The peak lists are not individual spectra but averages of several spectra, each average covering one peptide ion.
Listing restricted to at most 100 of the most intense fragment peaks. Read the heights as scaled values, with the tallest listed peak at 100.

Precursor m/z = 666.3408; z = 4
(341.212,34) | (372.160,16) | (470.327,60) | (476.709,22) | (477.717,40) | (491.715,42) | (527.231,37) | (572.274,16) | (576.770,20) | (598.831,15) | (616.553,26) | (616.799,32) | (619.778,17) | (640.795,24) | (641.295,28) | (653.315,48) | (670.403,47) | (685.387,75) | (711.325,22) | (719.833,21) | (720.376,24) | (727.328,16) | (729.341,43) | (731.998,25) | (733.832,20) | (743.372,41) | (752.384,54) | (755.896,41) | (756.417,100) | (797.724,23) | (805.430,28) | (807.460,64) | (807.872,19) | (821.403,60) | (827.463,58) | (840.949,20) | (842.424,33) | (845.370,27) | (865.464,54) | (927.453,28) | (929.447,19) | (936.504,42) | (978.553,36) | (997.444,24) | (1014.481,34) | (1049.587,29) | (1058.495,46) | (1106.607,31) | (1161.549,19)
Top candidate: TVAYHESGHAVAGWFLEHAEPLLK [firm]
Chemical formula: C124H180N32O34; Calculated mass: 2661.3340 Da; Matched intensity: 43%; Residues the ladder does not order: T1-V2, E6-G8, A19-E20, P21-K24
Fragment ions:
  807.460 y7
  821.403 y22^3
  470.327 y4
  670.403 y6
  491.715 b9^2
  936.504 y8
  743.372 y20^3
  755.896 y13^2
  527.231 b10^2
  1049.587 y9
  641.295 b13^2+i
  805.430 y14^2
  845.370 b8
  640.795 b13^2
  720.376 y12^2
  797.724 y21^3
  840.949 y15^2
  576.770 b11^2
  733.832 b14^2
  372.160 int(AYH)
  572.274 b5
  598.831 y10^2

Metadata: Organism of origin: Zea mays. The method of fragmentation was CID.